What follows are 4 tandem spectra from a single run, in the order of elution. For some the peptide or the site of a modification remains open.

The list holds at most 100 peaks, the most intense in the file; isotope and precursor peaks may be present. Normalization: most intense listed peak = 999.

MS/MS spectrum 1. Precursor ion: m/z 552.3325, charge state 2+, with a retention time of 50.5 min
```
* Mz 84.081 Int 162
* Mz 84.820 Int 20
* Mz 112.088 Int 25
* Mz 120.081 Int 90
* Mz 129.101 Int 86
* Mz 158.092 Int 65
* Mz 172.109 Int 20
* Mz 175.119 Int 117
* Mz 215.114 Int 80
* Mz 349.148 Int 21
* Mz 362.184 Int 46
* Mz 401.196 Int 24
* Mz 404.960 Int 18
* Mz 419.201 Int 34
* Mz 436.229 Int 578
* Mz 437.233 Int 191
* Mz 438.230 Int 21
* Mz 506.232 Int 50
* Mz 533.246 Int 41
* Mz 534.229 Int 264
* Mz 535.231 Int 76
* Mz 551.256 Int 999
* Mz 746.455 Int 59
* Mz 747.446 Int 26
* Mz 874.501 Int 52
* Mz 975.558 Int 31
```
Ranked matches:
1) KTGAPVLVYR, probability 90%
Peak assignments: 84.081 (imm(K-NH3)); 175.119 (y1); 158.092 (y1-NH3); 746.455 (y6); 874.501 (y8); 975.558 (y9); 112.088 (imm(R-NH3)); 438.230 (b5-NH3)

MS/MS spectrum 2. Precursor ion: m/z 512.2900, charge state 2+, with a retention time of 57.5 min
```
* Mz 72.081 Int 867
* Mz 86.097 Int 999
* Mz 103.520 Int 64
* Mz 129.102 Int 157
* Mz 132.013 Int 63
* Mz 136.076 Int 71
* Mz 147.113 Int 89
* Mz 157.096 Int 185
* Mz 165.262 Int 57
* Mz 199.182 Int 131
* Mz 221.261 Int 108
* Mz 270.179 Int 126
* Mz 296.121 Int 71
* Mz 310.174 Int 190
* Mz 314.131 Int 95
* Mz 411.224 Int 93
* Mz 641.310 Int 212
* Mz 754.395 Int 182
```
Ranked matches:
1) VGLLETTYK, probability 99%
Peak assignments: 86.097 (imm(L/I)); 72.081 (imm(V)); 641.310 (y5); 310.174 (y2); 157.096 (b2); 754.395 (y6); 129.102 (a2); 270.179 (b3); 411.224 (y3); 147.113 (y1); 136.076 (imm(Y))

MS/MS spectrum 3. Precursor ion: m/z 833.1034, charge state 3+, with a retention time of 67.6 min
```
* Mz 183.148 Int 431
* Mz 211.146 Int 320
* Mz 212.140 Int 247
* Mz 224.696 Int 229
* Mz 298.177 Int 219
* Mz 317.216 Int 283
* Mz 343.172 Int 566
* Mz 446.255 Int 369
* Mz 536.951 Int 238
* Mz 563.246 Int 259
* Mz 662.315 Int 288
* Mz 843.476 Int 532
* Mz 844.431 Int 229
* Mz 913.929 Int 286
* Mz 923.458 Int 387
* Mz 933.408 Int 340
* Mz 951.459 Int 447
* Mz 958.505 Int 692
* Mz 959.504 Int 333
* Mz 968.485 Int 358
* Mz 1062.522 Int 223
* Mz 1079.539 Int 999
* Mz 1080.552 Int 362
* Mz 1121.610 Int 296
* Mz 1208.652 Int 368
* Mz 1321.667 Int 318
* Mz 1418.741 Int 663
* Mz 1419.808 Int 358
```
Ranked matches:
1) YSEGVYAVPLNPKTGAVLSM(+15.99)SGIK, probability 40%
2) something unlisted, probability 60%
Peak assignments: 1079.539 (b10); 1418.741 (b13); 1080.552 (b10+i); 317.216 (y3)

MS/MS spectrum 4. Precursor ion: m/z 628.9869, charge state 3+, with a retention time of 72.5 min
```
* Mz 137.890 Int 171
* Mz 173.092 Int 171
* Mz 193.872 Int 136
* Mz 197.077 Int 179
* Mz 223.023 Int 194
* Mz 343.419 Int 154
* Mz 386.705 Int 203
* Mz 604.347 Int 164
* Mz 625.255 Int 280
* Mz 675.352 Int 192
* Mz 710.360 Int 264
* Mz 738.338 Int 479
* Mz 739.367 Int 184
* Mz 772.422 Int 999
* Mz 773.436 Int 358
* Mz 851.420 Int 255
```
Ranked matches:
1) HVESDGLIFDPAQITSR, probability 90%
Peak assignments: 772.422 (y7); 738.338 (b7); 625.255 (b6); 851.420 (b8); 604.347 (y5)

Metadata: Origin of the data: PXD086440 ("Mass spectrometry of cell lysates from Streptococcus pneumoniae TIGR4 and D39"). Species in the dataset: Streptococcus pneumoniae TIGR4 and Streptococcus pneumoniae D39. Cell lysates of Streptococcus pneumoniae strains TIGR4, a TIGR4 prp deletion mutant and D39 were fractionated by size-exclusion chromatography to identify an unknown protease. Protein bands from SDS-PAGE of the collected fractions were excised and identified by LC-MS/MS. The protease here was trypsin. Spectrometer: Q Exactive HF.